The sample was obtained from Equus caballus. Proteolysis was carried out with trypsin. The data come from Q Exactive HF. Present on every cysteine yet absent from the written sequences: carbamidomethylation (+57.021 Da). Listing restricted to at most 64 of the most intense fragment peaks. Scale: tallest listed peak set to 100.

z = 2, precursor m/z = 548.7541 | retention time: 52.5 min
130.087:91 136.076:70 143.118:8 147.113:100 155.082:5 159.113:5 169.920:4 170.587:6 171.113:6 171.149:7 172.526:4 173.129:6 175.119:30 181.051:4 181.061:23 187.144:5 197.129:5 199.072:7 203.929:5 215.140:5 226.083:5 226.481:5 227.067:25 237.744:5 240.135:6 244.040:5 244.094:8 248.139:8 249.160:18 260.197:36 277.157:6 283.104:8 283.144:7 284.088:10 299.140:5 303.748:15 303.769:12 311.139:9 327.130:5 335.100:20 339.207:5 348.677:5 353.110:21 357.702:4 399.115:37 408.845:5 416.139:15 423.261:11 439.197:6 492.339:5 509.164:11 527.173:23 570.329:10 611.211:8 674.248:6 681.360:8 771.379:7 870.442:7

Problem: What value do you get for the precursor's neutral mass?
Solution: Take the m/z, subtract 1.00728, multiply what remains by 2, and you get 1095.494 Da.

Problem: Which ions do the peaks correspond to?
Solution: y1 = 147.113, y1-NH3 = 130.087, Imm-Y = 136.076, b4 = 399.115, y2 = 260.197, b2 = 227.067, b5 = 527.173, int(DGDQ) = 416.139, y3 = 423.261, b5-H2O = 509.164, b3 = 284.088, y4 = 570.329, int(FY) = 311.139, int(DQ) = 244.094, y5-NH3 = 681.360, y7 = 870.442, int(FY-CO) = 283.144, a2 = 199.072, y4-NH3^2 = 277.157, b6 = 674.248, int(QFY) = 439.197

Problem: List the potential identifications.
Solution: [-17.0265]-QDGDQFYIK 99%

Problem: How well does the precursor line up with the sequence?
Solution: With a calculated m/z of 548.7509, the error comes to +5.8 ppm.